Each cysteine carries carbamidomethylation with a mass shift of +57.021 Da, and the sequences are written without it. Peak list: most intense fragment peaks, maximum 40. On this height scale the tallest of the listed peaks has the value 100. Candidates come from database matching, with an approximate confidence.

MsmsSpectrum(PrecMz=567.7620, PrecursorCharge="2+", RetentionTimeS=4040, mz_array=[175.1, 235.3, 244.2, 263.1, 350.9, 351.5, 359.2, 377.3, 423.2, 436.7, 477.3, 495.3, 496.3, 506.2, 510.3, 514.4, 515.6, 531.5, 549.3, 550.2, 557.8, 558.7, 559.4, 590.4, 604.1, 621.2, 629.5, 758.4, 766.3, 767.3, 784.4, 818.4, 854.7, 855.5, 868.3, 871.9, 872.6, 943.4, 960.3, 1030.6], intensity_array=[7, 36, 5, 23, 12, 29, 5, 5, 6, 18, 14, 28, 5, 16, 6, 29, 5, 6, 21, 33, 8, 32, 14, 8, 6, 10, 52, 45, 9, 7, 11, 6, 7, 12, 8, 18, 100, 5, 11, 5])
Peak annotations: 235.3: a2; 263.1: b2; 351.5: y3; 359.2: b3-H2O; 377.3: b3; 436.7: y7 2+; 506.2: b4; 510.3: y8 2+; 514.4: y4; 515.6: y4 M+1; 558.7: parent-H2O 2+; 604.1: b5-NH3; 621.2: b5; 629.5: y5; 758.4: y6; 766.3: b6-H2O; 784.4: b6; 855.5: y7-NH3; 872.6: y7
Ranking:
1. DFNEDYGLR(+6.02) | 0.99
Formula: C43[13C]6H69N13O18
Calculated monoisotopic mass: 1133.5085 Da
Explained intensity: 66%
Backbone bonds with an ion: 6 of 8
Protein match: ADP-ribosylation factor guanine nucleotide-exchange factor SEC7 (SEC7, P11075)
Species: Saccharomyces cerevisiae
Residues whose order the peaks leave open: G7-R9

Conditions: Species of origin: Saccharomyces cerevisiae. Sample conditions: material: mother cells; treatment: alpha-factor synchronization; time: one cell cycle after G1 release; fraction: fraction 1. For digestion, trypsin was used. The spectra were recorded on LTQ Orbitrap. MS2 resolution: low (0.5 m/z tolerance).